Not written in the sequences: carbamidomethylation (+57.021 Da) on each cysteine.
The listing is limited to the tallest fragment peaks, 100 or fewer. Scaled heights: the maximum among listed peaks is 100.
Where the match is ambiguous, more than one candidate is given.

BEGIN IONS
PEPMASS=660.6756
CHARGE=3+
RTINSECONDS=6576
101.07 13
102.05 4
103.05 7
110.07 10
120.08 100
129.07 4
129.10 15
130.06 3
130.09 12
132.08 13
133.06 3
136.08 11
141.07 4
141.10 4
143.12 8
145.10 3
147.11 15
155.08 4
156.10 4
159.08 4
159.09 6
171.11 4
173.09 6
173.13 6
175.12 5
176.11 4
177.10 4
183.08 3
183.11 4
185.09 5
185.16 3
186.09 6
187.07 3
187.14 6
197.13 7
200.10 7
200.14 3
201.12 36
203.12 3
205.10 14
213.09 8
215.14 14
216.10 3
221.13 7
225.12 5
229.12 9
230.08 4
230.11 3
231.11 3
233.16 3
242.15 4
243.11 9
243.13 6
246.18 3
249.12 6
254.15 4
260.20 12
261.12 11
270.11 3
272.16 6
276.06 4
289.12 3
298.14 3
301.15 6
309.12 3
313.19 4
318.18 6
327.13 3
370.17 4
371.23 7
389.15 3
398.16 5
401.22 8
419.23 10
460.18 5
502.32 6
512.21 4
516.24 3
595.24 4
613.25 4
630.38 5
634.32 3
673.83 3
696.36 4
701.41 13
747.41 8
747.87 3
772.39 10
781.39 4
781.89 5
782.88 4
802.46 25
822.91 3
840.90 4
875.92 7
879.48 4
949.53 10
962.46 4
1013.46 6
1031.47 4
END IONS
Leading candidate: FGLTPDGGANTFTAQLELK
How sure: 99%
Also possible: -
PTMs: none
Calculated monoisotopic mass: 1979.0000 Da
Bond coverage: 10 of 18
Source protein: BMA-DIM-1 (bma-dim-1, A0A0K0J5A2)
Taxon: Brugia malayi
Neutral mass: 1979.005 Da
Residues whose order the peaks leave open: F1-G2, P5-T11, L16-E17
Peak identities: 147.11 y1+; 260.20 y2+; 502.32 y4+; 630.38 y5+; 701.41 y6+; 802.46 y7+; 949.53 y8+; 781.39 y15++; 205.10 b2+; 318.18 b3+; 419.23 b4+; 1031.47 b11+; 129.10 y1-H2O+; 130.09 y1-NH3+; 371.23 y3-H2O+; 772.39 y15-H2O++; 822.91 y16-H2O++; 401.22 b4-H2O+; 1013.46 b11-H2O+; 177.10 a2+; 186.09 int GGA; 230.08 int DGG; 254.15 int GLT-H2O; 270.11 int PDG; 272.16 int GLT; 301.15 int TAQ; 313.19 int AQL; 327.13 int PDGG; 398.16 int PDGGA; 512.21 int PDGGAN; 101.07 imm. Q; 102.05 imm. E; 120.08 imm. F; 781.89 y15++ 13C

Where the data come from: Organism: Brugia malayi. Sample details: material: microfilariae; time: microfilariae; treatment: PNGase F deglycosylation in 18O water; extract: total tryptic peptides (no enrichment). Proteolytic enzyme: trypsin. MS2 spectra: HCD, acquired on Q Exactive.